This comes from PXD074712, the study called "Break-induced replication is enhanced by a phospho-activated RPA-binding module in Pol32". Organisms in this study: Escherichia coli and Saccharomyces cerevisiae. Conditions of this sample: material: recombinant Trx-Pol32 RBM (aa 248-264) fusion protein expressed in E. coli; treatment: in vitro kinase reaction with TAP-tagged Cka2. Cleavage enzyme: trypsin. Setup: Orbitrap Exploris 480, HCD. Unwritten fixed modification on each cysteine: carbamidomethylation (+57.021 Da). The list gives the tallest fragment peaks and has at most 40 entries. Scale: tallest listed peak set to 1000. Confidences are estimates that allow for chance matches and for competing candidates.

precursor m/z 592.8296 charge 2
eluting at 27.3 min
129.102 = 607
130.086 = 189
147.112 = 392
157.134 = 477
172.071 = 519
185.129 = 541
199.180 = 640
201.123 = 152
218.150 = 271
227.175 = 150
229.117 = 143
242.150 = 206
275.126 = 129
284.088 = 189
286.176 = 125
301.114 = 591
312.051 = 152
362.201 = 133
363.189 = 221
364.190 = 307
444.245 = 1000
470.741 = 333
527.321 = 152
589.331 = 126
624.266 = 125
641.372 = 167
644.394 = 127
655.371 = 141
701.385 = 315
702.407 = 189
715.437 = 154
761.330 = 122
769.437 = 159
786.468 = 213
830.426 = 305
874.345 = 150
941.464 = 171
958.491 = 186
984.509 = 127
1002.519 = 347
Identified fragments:
y1 +K	147.11
y2 +A	218.15
y4 +PE	444.25
y7 +SGI	701.39
y8 +E	830.43
y9 +Q	958.49
b2 +LL	227.18
y1-H2O	129.10
y1-NH3	130.09
y2-NH3	201.12
y9-NH3	941.46
y9-H2O²⁺	470.74
a2	199.18
Putative peptide: LLQESGIPEAK
Confidence: very high
Modified residues: none; Formula: C52H89N13O18; Error: -0.2 ppm; Explained intensity: 44%; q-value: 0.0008; Protein: Malate:quinone oxidoreductase (mqo, Q8XE45); Position in protein: 275-285; Residues whose order the peaks leave open: S5-I7, P8-E9